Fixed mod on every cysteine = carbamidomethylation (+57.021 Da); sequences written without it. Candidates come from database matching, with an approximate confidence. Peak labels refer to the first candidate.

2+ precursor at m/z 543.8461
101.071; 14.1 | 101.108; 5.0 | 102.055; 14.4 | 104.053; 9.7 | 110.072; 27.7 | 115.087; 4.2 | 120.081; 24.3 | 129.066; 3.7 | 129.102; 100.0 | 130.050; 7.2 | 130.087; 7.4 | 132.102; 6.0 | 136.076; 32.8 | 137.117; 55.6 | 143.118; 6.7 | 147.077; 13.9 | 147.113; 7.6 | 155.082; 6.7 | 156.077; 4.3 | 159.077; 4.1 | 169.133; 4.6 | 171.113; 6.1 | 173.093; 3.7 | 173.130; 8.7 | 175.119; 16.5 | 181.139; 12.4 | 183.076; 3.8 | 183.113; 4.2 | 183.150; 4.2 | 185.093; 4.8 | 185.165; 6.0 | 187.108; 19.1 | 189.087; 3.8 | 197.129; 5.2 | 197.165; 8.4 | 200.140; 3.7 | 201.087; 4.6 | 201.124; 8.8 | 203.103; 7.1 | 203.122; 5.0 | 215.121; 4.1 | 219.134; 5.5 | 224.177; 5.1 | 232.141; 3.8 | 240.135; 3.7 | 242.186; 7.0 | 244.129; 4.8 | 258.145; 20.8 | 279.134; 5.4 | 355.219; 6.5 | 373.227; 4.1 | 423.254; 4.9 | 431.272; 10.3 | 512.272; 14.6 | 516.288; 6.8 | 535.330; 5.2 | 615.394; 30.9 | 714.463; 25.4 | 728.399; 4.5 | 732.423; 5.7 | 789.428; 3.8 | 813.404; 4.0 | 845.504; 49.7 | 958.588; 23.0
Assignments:
175.12 y1
232.14 y2
431.27 y4
615.39 y6
714.46 y7
845.50 y8
423.25 y8(2+)
958.59 y9
242.19 b2
373.23 b3
224.18 b2-H2O
355.22 b3-H2O
101.11 a1
535.33 precursor-NH3(2+)
104.05 immonium M
Leading candidate: KLMVALAKGR (0.99)
Monoisotopic mass: 1085.6743 Da
Mass error: +3.1 ppm
Bonds covered: 7 of 9
Order taken from the database: A5-L6, A7-K8

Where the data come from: This sample is of Homo sapiens origin. Conditions of this sample: material: cell lysate; method: SILAC, Q Exactive; silac pair: MCF-10A vs MCF-7. Digestion protease: trypsin. The data were collected using HCD fragmentation.